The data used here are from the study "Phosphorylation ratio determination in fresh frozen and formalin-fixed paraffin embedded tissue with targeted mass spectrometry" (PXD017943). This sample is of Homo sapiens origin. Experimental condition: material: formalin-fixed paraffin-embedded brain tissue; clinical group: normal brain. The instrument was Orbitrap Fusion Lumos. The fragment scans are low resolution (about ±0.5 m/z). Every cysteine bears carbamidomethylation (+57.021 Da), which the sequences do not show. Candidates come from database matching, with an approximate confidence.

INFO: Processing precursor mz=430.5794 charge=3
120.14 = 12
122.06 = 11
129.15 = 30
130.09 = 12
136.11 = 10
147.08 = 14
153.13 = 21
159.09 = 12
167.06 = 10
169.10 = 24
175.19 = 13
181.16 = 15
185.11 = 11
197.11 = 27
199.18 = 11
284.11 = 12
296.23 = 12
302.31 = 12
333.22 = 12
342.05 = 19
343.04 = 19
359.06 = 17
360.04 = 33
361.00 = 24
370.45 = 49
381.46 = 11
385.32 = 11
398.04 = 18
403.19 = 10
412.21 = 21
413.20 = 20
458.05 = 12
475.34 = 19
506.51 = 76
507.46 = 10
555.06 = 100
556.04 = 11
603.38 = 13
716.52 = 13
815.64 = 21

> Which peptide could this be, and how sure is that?
T(+79.97)PPVVIKSQLK
Certainty: firm, 99%
Other candidates: none

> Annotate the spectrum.
y(10)^2+	555.06
y(9)^2+	506.51
y(10)^3+	370.45
y(1)-H2O	129.15
y(7)	815.64
y(4) or b(4)	475.34
prec-H3PO4^3+	398.04
b(2)-H3PO4	181.16
y(1)	147.08
y(5)	603.38
y(6)	716.52
y(5)^2+	302.31
y(8)^2+	458.05

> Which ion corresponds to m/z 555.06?
The ion at m/z 555.06 is y(10)^2+, corresponding to the last 10 residues (PPVVIKSQLK), charge 2+.